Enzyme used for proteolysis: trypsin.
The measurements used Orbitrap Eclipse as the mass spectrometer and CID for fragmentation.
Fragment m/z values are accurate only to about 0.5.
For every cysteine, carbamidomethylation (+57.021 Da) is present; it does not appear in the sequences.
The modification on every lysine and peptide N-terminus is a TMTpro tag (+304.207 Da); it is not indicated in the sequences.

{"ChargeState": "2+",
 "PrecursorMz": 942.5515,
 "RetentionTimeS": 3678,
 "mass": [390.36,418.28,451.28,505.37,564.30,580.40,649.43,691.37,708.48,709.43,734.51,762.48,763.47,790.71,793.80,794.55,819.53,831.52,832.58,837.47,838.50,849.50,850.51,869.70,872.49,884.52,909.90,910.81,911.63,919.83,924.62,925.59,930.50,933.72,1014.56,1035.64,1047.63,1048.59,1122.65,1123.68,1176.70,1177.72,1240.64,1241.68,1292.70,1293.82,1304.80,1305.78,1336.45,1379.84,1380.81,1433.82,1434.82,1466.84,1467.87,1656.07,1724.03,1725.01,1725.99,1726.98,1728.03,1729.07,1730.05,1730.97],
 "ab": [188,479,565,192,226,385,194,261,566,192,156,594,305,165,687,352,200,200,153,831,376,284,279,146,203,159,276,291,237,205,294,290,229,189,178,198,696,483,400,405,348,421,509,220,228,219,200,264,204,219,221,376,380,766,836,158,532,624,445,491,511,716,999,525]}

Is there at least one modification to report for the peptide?
No.

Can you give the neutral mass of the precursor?
It comes to 1883.088 Da, via (m/z − 1.00728) × 2.

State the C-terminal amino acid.
K, lysine.

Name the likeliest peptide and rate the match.
ISSGLSVVEQEK, probability 0.99

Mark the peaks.
451.28 -> y1, 580.40 -> y2, 708.48 -> y3, 837.47 -> y4, 1035.64 -> y6, 1122.65 -> y7, 1292.70 -> y9, 1379.84 -> y10, 1466.84 -> y11, 418.28 -> b1, 505.37 -> b2, 649.43 -> b4, 762.48 -> b5, 849.50 -> b6, 1047.63 -> b8, 1176.70 -> b9, 1304.80 -> b10, 1433.82 -> b11, 691.37 -> y3-NH3, 819.53 -> y4-H2O, 831.52 -> b6-H2O, 930.50 -> b7-H2O, 390.36 -> a1, 564.30 -> a3, 734.51 -> a5, 933.72 -> parent-H2O++, 709.43 -> y3 13C, 763.47 -> b5 13C, 838.50 -> y4 13C, 1048.59 -> b8 13C, 1293.82 -> y9 13C, 1380.81 -> y10 13C, 1434.82 -> b11 13C, 1467.87 -> y11 13C

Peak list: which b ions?
b1, b2, b4, b5, b6, b8, b9, b10 and b11.

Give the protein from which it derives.
Gamma-enolase (ENO2, P09104), residues 78 to 89.